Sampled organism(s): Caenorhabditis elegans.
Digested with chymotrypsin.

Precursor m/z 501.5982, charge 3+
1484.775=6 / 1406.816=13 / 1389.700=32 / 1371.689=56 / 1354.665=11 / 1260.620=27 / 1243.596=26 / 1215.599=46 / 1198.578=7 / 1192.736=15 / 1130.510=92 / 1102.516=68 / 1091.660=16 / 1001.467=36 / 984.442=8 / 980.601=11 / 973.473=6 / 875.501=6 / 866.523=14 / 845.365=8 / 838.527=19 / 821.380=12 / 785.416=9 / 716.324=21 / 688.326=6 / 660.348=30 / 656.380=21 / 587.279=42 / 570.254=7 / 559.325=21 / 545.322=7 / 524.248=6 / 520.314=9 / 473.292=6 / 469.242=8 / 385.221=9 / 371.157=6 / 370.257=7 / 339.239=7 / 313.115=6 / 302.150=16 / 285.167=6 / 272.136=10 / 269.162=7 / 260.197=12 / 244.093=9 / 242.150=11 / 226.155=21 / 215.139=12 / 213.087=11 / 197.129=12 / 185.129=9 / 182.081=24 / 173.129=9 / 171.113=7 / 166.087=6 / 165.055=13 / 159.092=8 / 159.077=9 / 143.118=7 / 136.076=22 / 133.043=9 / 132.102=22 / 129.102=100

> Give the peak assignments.
* 132.10 = y1 +L
* 260.20 = y2 +K
* 272.14 = b2 +RD
* 385.22 = b3 +L
* 587.28 = b5 +SD
* 716.32 = b6 +E
* 845.37 = b7 +E
* 1001.47 = b8 +R
* 1130.51 = b9 +E
* 1243.60 = b10 +I
* 1371.69 = b11 +K
* 570.25 = b5-NH3
* 984.44 = b8-NH3
* 1354.67 = b11-NH3
* 688.33 = a6
* 973.47 = a8
* 1102.52 = a9
* 1215.60 = a10

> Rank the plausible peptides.
RDLSDEEREIKL
P(correct): 99%
Competing matches: none